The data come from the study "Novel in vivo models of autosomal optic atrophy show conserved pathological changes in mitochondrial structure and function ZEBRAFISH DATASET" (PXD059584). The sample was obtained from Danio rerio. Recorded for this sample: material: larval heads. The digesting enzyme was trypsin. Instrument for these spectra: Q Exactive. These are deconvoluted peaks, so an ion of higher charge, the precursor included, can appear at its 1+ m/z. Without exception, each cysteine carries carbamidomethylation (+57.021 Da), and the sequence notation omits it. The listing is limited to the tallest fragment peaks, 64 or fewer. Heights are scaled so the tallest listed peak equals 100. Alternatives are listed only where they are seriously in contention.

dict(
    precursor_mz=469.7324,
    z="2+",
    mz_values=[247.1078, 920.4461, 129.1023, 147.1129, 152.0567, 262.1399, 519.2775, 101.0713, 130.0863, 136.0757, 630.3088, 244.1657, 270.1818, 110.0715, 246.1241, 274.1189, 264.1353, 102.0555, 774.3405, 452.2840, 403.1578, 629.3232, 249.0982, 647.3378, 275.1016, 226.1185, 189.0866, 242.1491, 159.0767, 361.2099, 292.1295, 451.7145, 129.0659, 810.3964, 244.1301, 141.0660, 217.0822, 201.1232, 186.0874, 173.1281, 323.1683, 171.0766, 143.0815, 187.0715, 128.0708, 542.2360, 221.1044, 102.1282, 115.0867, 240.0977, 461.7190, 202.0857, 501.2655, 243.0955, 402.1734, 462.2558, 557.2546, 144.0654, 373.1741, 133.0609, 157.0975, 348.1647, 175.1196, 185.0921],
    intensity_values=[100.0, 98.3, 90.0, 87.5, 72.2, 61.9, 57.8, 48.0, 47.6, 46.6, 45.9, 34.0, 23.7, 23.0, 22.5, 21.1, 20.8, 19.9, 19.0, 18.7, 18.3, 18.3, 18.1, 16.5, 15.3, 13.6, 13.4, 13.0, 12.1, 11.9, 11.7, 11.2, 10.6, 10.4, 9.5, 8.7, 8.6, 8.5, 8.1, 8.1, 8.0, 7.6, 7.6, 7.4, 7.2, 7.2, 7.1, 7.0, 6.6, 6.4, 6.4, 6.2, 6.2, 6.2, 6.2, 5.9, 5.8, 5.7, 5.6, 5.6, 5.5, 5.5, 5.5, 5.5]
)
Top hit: QYQGTVDK (confident)
Mods: none | Calculated monoisotopic mass: 937.4505 Da | Bonds covered: 7 of 7 | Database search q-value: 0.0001 | Protein: Syntaxin-binding protein 1 (stxbp1b, A2BGE0) | Precursor neutral mass: 937.450 Da | Order taken from the database: none
What each peak is: y1 147.1129; y2 262.1399; y3 361.2099; y4 462.2558; y5 519.2775; y6 647.3378; y7 810.3964; b2 292.1295; y1-H2O 129.1023; y1-NH3 130.0863; y2-H2O 244.1301; y5-H2O 501.2655; y6-H2O 629.3232; y6-NH3 630.3088; b2-H2O 274.1189; b2-NH3 275.1016; b3-H2O 402.1734; b3-NH3 403.1578; b7-H2O 774.3405; a1 101.0713; a2 264.1353; internal GT-H2O 141.0660; internal GT 159.0767; internal TV-CO 173.1281; internal QG 186.0874; internal TV 201.1232; internal GTVD 373.1741; immonium Y 136.0757